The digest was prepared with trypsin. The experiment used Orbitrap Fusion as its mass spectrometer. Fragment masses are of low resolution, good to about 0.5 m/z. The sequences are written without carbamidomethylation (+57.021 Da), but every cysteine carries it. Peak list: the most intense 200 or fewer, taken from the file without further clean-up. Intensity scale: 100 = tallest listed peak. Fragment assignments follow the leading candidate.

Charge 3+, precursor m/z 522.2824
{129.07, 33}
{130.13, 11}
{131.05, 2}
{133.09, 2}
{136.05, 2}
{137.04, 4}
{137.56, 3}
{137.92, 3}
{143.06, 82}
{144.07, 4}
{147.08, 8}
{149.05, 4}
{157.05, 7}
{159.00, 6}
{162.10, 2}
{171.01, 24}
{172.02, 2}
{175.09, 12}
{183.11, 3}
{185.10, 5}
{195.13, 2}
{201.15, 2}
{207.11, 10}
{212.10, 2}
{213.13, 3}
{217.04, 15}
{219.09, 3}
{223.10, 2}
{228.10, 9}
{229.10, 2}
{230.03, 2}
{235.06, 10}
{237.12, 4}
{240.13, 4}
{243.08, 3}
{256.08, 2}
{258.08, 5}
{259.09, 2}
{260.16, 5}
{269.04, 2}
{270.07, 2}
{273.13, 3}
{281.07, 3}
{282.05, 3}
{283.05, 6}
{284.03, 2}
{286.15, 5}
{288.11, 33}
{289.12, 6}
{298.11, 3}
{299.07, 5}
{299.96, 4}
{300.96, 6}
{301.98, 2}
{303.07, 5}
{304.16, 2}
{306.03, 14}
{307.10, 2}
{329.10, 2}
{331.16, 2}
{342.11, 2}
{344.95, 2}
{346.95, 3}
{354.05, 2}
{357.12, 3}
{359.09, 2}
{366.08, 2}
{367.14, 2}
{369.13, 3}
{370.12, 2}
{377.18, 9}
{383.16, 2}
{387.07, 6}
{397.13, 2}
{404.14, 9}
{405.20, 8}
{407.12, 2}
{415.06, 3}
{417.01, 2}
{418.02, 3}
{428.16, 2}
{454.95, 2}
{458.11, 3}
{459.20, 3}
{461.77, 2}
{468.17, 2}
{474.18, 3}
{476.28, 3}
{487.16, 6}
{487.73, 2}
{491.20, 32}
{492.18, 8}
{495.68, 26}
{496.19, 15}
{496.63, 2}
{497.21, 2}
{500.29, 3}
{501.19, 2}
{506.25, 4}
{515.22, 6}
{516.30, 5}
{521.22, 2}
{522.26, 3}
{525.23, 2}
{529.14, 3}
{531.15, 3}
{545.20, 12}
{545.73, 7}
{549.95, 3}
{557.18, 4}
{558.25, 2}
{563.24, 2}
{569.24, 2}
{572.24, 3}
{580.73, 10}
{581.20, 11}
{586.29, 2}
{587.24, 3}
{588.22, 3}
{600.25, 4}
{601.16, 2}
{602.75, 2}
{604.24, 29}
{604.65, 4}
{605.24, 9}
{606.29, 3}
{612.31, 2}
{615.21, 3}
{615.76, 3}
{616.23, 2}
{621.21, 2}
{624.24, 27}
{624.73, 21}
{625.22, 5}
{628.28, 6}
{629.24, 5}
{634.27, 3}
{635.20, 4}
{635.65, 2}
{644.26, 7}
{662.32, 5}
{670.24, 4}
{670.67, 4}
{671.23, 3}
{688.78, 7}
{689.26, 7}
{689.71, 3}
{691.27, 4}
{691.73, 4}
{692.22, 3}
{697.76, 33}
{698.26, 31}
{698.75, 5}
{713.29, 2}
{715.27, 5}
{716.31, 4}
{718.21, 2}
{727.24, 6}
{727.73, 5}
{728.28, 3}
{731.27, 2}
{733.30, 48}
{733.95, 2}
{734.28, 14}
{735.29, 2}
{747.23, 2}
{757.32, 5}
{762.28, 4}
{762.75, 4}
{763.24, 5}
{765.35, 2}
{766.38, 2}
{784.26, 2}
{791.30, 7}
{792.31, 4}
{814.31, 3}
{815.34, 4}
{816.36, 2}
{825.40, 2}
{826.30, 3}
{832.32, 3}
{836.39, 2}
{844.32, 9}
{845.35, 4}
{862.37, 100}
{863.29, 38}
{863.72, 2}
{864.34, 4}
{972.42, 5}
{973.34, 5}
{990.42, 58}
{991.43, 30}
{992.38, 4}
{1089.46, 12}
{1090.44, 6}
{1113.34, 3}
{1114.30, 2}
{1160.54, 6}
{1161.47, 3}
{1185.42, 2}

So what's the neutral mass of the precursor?
Result 1563.825 Da; calc: (m/z − 1.00728) × 3.

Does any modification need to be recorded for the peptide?
No, none to report.

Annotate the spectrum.
y1 = 175.09, y2 = 303.07, y3 = 404.14, y4 = 491.20, y5 = 604.24, y6 = 733.30, y7 = 862.37, y8 = 990.42, y8++ = 495.68, y9 = 1089.46, y9++ = 545.20, y10 = 1160.54, y10++ = 580.73, y11++ = 624.24, y12++ = 697.76, b2 = 171.01, b6++ = 288.11, y7-H2O = 844.32, a2 = 143.06, a4 = 377.18, y4 13C = 492.18, y7 13C = 863.29, y8 13C = 991.43, y9 13C = 1090.44

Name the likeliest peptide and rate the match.
AVFSAVKEELSTQR
Conf.: 99%
Other possibilities: n/a

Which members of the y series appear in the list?
y1, y2, y3, y4, y5, y6, y7, y8, y9, y10, y11 and y12.

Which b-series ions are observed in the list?
b2 and b6.

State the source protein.
DUF2267 domain-containing protein (Tery_1989, Q113T4), residues 121 to 134.